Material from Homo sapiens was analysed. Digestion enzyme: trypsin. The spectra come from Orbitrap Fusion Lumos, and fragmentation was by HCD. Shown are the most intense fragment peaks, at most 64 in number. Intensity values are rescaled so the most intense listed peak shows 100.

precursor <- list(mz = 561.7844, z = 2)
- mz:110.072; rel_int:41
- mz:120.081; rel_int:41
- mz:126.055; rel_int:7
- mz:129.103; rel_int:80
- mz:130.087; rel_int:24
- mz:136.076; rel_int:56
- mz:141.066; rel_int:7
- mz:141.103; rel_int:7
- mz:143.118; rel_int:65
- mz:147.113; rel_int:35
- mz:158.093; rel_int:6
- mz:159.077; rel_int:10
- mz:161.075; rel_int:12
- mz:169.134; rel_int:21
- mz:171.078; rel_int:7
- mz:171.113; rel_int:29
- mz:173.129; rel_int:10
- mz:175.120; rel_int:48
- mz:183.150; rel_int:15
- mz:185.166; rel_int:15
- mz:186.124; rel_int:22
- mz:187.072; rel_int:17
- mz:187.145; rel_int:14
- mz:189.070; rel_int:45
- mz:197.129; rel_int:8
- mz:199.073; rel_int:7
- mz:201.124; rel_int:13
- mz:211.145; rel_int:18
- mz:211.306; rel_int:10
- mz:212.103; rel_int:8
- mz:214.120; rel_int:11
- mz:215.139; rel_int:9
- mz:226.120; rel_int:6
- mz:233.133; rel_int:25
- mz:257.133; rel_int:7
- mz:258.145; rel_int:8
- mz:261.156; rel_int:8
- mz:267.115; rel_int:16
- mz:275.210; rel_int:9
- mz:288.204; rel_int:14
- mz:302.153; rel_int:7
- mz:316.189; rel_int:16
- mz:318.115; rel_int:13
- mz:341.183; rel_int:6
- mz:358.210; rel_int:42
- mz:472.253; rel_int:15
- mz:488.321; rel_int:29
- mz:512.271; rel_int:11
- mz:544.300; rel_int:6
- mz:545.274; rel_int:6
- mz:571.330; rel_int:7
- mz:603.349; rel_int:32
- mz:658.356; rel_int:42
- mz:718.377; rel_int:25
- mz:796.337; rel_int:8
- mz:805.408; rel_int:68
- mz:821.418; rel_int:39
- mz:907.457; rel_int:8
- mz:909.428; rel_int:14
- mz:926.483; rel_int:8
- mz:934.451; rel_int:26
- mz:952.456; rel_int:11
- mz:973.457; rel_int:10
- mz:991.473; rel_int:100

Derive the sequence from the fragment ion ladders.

The precursor ion (m/z 561.7844, charge 2+) has a neutral mass of 1121.554 Da.

The y-ion series, read from the C-terminus, with a start of 19.018 (water plus a proton):
y1 147.113: +128.095 = K
y2 261.156: +114.043 = N
y3 358.210: +97.054 = P
y4 472.253: +114.043 = N
y6 658.356: +186.103 = a mass that would fit S + V
y7 821.418: +163.062 = Y
y8 952.456: +131.038 = M
Delta mass, final y ion to intact peptide (MH+): 170.11 = a mass that would fit A + V, or G + L/I

b series, read from the N-terminus, beginning at a proton (1.007):
b2 171.113: +170.106 = a mass that would fit A + V, or G + L/I
b3 302.153: +131.040 = M

Combined: {170.106}MY{186.103}NPNK. These steps give only the mass of each gap.

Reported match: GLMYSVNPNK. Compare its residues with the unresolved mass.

170.106 = GL (calculated 170.106)
186.103 = SV (calculated 186.100)
Calculated mass 1121.554 Da; observed 1121.554 Da.

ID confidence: 0.99
Peak identities:
129.103	y1-H2O
130.087	y1-NH3
136.076	Imm-Y
143.118	a2
147.113	y1
171.113	b2
261.156	y2
302.153	b3
341.183	y3-NH3
358.210	y3
472.253	y4
658.356	y6
821.418	y7
934.451	y8-H2O
952.456	y8
Looks chimeric with: MGESDDSILR/2 at m/z 561.76, with y1 175.120, b2 189.070, y2 288.204, b3 318.115, y4 488.321, y5 603.349, y6 718.377, y7 805.408, y9 991.473